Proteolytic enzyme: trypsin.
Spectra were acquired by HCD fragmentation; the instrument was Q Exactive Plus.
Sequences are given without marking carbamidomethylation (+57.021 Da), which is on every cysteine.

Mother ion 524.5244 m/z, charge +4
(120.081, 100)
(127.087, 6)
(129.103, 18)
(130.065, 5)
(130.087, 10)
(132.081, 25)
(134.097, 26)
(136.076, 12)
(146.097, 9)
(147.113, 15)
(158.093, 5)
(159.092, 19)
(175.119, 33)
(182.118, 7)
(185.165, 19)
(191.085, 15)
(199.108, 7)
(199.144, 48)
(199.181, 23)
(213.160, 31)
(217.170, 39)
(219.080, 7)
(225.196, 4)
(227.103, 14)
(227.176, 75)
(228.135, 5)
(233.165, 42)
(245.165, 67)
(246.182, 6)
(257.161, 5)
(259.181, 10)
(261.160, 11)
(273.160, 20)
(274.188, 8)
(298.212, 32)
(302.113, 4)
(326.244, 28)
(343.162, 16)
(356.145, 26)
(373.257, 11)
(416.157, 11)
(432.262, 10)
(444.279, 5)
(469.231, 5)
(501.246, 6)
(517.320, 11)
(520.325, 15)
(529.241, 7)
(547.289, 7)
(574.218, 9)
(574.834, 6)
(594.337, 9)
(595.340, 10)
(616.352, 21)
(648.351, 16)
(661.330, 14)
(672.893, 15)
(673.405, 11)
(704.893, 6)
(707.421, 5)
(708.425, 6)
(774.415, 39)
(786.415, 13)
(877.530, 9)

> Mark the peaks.
m/z 120.08: imm(F)
m/z 158.09: y1-NH3
m/z 175.12: y1
m/z 191.09: a2
m/z 219.08: b2
m/z 257.16: y2-NH3
m/z 274.19: y2
m/z 356.15: internal PEE
m/z 373.26: y3
m/z 469.23: internal PEEI
m/z 517.32: y8²⁺
m/z 520.33: y4
m/z 574.22: b5
m/z 574.83: y9²⁺
m/z 616.35: y10-CH4SO²⁺
m/z 648.35: y10²⁺
m/z 672.89: y11-CH4SO²⁺
m/z 704.89: y11²⁺
m/z 877.53: y7

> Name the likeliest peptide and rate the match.
M(ox)APEEIIM(ox)DRPFLFVVR, very strong

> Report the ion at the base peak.
mz=120.081; ion=imm(F); description=the immonium ion of phenylalanine

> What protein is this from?
Plasminogen activator inhibitor 1 (SERPINE1, P05121), residues 370 to 386.

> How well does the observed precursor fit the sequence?
Calculated m/z 524.5233 implies an error of +2.0 ppm.